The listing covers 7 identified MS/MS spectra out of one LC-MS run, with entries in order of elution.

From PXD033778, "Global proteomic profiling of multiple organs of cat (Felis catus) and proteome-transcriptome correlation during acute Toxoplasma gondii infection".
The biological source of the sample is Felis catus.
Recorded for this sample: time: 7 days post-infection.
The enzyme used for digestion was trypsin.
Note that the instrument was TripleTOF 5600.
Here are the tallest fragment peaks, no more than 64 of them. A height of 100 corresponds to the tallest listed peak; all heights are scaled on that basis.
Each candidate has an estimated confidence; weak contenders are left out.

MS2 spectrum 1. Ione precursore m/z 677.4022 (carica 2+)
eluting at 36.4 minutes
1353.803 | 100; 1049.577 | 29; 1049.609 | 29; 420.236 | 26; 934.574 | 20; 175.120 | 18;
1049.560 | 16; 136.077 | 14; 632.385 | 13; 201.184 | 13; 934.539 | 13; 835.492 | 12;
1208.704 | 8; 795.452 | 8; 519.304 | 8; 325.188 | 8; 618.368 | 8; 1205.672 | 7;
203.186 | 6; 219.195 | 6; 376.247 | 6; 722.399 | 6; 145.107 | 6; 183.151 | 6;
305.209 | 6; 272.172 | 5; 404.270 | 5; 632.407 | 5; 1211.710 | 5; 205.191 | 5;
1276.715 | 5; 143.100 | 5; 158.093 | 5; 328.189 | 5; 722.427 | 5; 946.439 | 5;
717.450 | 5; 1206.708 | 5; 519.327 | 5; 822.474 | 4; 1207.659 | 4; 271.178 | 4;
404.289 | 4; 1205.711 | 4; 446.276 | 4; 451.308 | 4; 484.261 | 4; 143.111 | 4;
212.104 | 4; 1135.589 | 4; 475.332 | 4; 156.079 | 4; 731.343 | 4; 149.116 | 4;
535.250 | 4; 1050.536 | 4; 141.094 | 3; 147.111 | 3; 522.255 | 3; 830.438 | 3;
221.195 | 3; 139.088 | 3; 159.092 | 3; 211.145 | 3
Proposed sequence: (+304.21)-DVLYLSAIR (near certain, 99%)
Explained peaks:
1353.80  parent
420.24  b1
934.57  y8
175.12  y1
136.08  Y immonium
632.39  b3
835.49  y7
795.45  b4
519.30  b2
305.21  intact tag
158.09  y1-NH3
722.43  y6
271.18  y2-NH3
446.28  y4

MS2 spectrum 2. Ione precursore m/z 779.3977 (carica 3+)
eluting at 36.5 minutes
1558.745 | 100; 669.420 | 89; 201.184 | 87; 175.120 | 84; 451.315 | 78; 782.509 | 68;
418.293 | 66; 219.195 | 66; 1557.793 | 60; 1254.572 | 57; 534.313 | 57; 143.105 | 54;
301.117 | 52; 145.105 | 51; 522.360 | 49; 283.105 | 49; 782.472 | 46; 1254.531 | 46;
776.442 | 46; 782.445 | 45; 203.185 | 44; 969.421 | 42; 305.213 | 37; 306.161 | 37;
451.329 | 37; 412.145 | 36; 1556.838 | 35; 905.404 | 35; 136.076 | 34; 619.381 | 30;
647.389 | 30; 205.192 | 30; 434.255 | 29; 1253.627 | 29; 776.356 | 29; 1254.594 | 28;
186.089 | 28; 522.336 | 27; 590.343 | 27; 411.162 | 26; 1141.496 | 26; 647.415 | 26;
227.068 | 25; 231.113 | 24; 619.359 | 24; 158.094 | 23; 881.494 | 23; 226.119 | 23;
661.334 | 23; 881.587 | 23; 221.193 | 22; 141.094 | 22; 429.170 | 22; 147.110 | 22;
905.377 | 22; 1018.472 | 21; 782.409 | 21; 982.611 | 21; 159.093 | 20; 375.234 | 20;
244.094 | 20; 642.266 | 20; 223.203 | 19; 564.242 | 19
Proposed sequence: (+304.21)-TQLEQTEALLEDEQTQR (very likely, 90%)
Explained peaks:
175.12  y1
534.31  b2
776.44  b4
305.21  intact tag
905.40  y7
776.36  y6
647.42  b3
158.09  y1-NH3
661.33  y5
1018.47  y8

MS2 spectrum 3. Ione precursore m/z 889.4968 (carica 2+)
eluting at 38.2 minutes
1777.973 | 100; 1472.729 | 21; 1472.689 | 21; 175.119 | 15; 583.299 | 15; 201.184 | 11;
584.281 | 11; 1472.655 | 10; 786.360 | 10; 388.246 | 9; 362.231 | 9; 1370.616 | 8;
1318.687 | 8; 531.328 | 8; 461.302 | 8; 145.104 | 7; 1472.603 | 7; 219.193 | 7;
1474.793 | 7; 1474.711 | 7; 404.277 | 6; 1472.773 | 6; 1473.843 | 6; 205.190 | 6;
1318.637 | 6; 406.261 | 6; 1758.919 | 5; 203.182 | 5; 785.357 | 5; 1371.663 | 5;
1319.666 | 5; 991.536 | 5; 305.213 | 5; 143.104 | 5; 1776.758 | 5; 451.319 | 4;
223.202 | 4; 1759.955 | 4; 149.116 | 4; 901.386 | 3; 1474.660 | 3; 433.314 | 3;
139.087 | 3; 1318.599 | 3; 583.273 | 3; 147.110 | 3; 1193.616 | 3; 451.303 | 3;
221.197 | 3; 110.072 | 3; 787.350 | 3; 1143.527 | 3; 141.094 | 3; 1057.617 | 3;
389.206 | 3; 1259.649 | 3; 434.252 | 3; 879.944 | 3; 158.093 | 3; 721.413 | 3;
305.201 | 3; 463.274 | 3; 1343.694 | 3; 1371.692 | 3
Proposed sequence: (+304.21)-TLSDQVALDLATAR (very likely, 90%)
Explained peaks:
175.12  y1
531.33  y5
406.26  b1
305.21  intact tag
1057.62  y10
1259.65  y12
158.09  y1-NH3
721.41  b4

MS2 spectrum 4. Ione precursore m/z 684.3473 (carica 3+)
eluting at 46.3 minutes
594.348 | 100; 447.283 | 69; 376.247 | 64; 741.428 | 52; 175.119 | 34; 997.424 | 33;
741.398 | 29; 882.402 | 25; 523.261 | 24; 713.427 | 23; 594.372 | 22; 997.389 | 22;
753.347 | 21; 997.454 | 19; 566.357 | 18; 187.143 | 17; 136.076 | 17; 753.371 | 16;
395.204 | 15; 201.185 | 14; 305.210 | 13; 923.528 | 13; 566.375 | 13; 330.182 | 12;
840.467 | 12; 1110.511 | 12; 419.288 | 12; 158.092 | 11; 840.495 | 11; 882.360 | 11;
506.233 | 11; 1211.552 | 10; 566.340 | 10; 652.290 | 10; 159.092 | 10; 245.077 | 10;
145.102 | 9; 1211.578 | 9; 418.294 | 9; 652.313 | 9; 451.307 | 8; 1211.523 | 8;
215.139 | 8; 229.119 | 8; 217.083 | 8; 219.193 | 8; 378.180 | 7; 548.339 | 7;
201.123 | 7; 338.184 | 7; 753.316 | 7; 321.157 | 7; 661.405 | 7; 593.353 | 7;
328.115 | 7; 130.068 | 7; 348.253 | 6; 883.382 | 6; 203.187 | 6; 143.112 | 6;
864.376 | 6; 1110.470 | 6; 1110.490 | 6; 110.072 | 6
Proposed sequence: (+304.21)-AAFFVTLDETEQGYR (near certain, 99%)
Explained peaks:
594.35  b3
447.28  b2
376.25  b1
741.43  b4
175.12  y1
997.42  y8
882.40  y7
523.26  y4
713.43  a4
753.35  y6
566.36  a3
187.14  int TL-CO
136.08  Y immonium
395.20  y3
305.21  intact tag
923.53  b6-H2O
1110.51  y9
419.29  a2
158.09  y1-NH3
840.50  b5
506.23  y4-NH3
1211.55  y10
245.08  int DE
652.31  y5
215.14  int TL
229.12  int LD
217.08  int DE-CO
378.18  y3-NH3
201.12  int VT
338.18  y2
321.16  y2-NH3
348.25  a1
864.38  y7-H2O

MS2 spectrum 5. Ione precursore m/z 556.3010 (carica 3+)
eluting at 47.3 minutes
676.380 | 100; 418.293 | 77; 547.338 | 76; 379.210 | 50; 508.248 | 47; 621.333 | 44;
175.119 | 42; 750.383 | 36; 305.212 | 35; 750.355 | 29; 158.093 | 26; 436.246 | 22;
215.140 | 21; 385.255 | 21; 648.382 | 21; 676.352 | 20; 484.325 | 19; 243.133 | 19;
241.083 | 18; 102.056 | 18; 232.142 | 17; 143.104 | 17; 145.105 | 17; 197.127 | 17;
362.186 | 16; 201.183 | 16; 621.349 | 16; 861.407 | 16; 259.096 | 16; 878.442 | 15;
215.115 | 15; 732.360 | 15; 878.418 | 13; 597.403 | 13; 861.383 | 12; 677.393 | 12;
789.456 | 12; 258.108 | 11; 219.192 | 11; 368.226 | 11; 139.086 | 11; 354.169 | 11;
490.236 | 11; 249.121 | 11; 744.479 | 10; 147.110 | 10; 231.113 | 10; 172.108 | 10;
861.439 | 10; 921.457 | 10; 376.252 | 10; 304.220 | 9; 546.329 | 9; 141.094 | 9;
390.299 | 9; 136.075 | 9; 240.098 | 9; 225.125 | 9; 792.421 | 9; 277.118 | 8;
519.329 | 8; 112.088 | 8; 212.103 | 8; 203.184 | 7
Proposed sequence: (+304.21)-LEELQELEFGR (near certain, 99%)
Explained peaks:
676.38  b3
418.29  b1
547.34  b2
379.21  y3
508.25  y4
621.33  y5
175.12  y1
750.38  y6
305.21  intact tag
158.09  y1-NH3
215.14  int EL-CO
648.38  a3
243.13  int EL
102.06  E immonium
232.14  y2
362.19  y3-NH3
861.41  y7-NH3
878.44  y7
215.12  y2-NH3
732.36  y6-H2O
789.46  b4
258.11  int QE
490.24  y4-H2O
249.12  int EF-CO
390.30  a1
240.10  int QE-H2O
225.13  int EL-H2O
277.12  int EF
112.09  R-NH3 immonium

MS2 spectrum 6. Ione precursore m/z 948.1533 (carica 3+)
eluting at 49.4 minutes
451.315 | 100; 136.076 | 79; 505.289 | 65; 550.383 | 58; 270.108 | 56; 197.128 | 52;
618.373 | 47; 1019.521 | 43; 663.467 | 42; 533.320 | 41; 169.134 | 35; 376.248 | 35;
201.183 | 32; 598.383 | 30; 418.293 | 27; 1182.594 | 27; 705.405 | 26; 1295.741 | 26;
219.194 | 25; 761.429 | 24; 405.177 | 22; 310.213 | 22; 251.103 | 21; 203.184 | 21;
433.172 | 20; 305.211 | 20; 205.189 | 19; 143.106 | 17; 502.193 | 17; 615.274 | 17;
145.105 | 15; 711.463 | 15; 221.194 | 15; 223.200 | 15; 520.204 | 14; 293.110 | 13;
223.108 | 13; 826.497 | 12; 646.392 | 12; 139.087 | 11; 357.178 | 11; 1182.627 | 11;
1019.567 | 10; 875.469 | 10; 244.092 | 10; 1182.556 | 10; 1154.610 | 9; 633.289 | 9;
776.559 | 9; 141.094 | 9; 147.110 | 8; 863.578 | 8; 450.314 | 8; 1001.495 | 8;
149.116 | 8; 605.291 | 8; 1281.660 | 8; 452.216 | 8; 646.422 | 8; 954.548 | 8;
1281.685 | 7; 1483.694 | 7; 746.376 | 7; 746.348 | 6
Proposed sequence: (+304.21)-IDIDNSGYVSDYELQDLFK(+304.21) (near certain, 99%)
Explained peaks:
451.32  y1
136.08  Y immonium
1019.52  b7
533.32  b2
598.38  y2
418.29  b1
1182.59  b8
761.43  b4
305.21  intact tag
711.46  y3
826.50  y4
875.47  b5
1281.66  b9
954.55  y5
1483.69  b11

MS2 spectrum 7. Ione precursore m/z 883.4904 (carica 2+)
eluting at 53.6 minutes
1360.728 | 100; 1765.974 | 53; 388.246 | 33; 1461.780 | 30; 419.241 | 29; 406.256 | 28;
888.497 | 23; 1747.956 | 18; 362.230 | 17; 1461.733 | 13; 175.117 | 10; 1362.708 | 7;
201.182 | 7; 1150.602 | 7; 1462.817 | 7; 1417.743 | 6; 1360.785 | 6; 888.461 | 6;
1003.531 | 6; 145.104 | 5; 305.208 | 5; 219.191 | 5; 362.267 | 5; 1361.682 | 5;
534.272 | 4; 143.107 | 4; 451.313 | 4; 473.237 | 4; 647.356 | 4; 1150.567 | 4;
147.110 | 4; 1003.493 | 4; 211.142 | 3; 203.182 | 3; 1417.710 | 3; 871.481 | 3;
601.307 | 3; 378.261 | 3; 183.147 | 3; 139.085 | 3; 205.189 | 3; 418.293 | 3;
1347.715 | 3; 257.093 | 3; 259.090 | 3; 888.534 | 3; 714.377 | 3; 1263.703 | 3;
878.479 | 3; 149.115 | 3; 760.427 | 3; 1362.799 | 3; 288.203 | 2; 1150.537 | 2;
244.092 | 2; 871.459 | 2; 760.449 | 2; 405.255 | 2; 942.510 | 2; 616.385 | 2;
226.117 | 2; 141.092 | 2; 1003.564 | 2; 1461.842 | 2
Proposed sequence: (+304.21)-TPLFDQIIDMLR (near certain, 99%)
Explained peaks:
1360.73  y11
1765.97  parent
1461.78  b10-NH3
419.24  y3
406.26  b1
888.50  y7
175.12  y1
1150.60  y9
1003.53  y8
534.27  y4
473.24  int PLFD
647.36  y5
871.48  y7-NH3
378.26  a1
714.38  int PLFDQI
878.48  b5
288.20  y2
244.09  int DQ
760.45  y6
616.39  b3